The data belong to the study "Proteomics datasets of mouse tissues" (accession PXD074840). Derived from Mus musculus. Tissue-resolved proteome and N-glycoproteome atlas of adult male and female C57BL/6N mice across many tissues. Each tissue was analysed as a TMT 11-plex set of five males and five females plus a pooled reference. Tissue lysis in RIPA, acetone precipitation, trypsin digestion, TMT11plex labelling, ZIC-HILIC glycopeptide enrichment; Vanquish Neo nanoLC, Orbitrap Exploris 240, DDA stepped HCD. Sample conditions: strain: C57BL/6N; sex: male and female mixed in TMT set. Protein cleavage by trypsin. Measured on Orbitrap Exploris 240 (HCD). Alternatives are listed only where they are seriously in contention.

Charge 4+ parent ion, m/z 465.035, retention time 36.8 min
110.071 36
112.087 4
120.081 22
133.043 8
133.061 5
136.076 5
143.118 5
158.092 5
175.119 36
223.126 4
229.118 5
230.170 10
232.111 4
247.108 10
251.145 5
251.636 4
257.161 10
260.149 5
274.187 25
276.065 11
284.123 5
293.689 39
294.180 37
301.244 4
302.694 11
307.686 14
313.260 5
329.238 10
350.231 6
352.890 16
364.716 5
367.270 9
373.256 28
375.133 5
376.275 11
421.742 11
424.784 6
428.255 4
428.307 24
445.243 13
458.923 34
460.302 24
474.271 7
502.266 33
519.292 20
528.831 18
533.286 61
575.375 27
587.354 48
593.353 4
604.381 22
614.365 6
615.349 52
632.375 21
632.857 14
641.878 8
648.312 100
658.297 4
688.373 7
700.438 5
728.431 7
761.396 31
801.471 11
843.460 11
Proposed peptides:
1. (tmt)-VVFPEHADK(tmt)K(tmt)	99%
Formula: C78[13C]12H144N17[15N]3O21 | Calculated mass: 1856.1129 Da | Bond coverage: 9 of 9 | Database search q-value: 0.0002 | Taxon: Mus musculus | Measured neutral mass: 1856.111 Da
Fragment annotation:
110.071,imm H
120.081,imm F
230.170,tag ion
301.244,a1
329.238,b1
352.890,y5(3+)
367.270,y2(2+)
376.275,y1
424.784,y3(2+)
428.255,y7(3+)
428.307,b2
460.302,y4(2+)
528.831,y5(2+)
575.375,b3
593.353,y6(2+)
641.878,y7(2+)
801.471,b5